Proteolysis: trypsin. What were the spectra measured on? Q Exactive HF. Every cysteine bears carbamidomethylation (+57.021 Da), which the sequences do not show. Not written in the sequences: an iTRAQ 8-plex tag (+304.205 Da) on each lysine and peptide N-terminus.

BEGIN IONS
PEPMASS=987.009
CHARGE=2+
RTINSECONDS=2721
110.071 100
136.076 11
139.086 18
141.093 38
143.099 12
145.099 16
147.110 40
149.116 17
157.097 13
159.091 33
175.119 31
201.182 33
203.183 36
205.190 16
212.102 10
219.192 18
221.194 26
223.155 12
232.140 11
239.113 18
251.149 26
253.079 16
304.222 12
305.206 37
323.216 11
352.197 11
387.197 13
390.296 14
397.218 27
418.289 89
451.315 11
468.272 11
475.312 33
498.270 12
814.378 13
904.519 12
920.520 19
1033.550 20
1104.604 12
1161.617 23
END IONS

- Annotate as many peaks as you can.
  y3 +HLQ 397.218
y4 +T 498.270
b1 +L 418.289
b2 +G 475.312
b6 904.519
b7 +E 1033.550
b8 +A 1104.604
b9 +G 1161.617
a1 390.296
int(GPG) 212.102
int(HL-CO) 223.155
int(TH) 239.113
int(HL) 251.149
int(THL) 352.197
imm(H) 110.071
imm(W) 159.091

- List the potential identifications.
  LGPGFQEAGWQTHLQ 99%

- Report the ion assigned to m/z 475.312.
  m/z 475.312 is b2: the first 2 residues (LG), charge 1+.

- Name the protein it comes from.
  glutamate carboxypeptidase II (C7M84_003149, A0A423TNU3), residues 335 to 349.

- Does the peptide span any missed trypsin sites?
  Missed sites: 0.